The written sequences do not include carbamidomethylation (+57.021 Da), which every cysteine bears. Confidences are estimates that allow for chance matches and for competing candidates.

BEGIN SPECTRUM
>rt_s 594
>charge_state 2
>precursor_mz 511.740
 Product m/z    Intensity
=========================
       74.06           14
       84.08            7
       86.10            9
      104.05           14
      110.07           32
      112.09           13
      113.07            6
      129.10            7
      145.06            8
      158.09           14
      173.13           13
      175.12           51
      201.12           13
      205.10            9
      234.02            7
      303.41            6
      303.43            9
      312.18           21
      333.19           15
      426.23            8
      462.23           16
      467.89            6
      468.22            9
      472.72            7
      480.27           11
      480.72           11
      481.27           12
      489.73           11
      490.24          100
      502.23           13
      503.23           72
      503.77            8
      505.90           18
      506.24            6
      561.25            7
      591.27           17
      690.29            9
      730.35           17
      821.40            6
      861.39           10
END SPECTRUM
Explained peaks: 175.12 is y1, 333.19 is y3, 462.23 is y4, 591.27 is y5, 145.06 is b1, 561.25 is b4, 690.29 is b5, 158.09 is y1-NH3, 730.35 is y6-NH3, 861.39 is y7-NH3, 503.23 is precursor-NH3^2+, 74.06 is imm(T), 104.05 is imm(M), 112.09 is imm(R-NH3)
Suggested sequence: (+43.01)-TMREEGTR
Certainty: 90%
Elemental formula: C38H67N15O16S; Matched intensity: 43%; Measured neutral mass: 1021.465 Da; Stretches of unproven order: M2-R3, G6-T7

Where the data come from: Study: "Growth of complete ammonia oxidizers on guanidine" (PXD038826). In terms of species, the sample is from Candidatus Nitrospira inopinata. Proteolytic enzyme: trypsin. Instrument: Q Exactive HF (fragmentation by HCD).